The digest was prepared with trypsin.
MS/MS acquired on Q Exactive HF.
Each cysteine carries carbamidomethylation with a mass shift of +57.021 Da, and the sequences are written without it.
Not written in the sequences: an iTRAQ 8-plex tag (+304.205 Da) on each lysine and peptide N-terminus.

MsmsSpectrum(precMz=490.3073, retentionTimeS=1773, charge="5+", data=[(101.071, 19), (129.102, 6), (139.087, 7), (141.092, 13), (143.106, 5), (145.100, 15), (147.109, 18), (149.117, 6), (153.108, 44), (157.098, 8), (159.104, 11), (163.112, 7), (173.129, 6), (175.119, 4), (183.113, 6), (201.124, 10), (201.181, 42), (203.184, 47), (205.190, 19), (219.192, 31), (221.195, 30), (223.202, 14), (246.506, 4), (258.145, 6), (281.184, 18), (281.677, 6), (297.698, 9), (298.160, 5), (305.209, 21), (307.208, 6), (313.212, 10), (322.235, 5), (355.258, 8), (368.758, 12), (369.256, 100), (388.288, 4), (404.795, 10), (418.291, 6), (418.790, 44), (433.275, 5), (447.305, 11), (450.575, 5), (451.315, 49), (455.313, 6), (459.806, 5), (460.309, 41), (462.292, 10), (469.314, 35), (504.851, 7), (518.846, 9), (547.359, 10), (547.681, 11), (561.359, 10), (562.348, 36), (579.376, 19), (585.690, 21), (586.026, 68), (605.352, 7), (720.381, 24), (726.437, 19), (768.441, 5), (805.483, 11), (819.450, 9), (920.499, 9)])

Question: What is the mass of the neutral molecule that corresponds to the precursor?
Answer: Using (m/z − 1.00728) × 5, the mass is 2446.500 Da.

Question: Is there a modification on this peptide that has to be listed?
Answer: No modifications to list.

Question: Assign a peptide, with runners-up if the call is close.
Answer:
1. KVTVGKDDIQK (0.99)

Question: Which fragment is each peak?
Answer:
451.315: y1+ +K
579.376: y2+ +Q
369.256: b1++ +K
418.790: b2++ +V
469.314: b3++ +T
518.846: b4++ +V
547.359: b5++ +G
547.681: b7+++ +KD
586.026: b8+++ +D
561.359: y2-H2O+
562.348: y2-NH3+
281.677: y2-NH3++
460.309: b3-H2O++
258.145: int TVG
605.352: int GKD
720.381: int GKDD
101.071: Imm-Q
305.209: cleaved tag

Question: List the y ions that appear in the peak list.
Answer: y1 and y2.

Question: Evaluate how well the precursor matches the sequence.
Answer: Taking 490.3112 as the calculated m/z, the error equals -7.9 ppm.